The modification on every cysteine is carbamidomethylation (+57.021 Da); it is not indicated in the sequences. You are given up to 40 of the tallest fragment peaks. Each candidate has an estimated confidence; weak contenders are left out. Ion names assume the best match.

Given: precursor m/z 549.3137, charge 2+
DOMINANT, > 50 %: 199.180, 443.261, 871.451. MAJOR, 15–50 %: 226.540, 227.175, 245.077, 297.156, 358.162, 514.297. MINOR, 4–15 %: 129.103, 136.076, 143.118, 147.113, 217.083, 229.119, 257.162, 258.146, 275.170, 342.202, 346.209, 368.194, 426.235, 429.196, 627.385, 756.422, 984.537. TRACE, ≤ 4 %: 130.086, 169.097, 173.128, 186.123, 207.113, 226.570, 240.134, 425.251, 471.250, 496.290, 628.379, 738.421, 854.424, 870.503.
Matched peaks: 199.180 is a2; 443.261 is y4; 871.451 is y8; 514.297 is y5; 227.175 is b2; 297.156 is int PAQ; 358.162 is int IDE; 245.077 is int DE; 627.385 is y6; 275.170 is y2; 756.422 is y7; 429.196 is int DELA; 342.202 is b3; 258.146 is y2-NH3; 129.103 is y1-H2O; 984.537 is y9; 229.119 is int ID; 257.162 is y2-H2O; 368.194 is int APAQ; 346.209 is y3; 147.113 is y1; 217.083 is int DE-CO; 426.235 is y4-NH3; 425.251 is y4-H2O; 471.250 is b4; 240.134 is int APA; 169.097 is int AP; 854.424 is y8-NH3; 738.421 is y7-H2O; 130.086 is y1-NH3
Rank 1: LIDELAPAQK
Reliability: very high
Modified residues: none; Precursor mass error: +0.0 ppm; Bond coverage: 9 of 9; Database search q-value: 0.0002; Neutral mass: 1096.613 Da; Residues the ladder does not order: none

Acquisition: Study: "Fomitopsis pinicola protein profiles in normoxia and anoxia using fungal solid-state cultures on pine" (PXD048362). The biological material was derived from Fomitopsis pinicola. The digest was prepared with trypsin. The mass spectrometer was Orbitrap Exploris 480.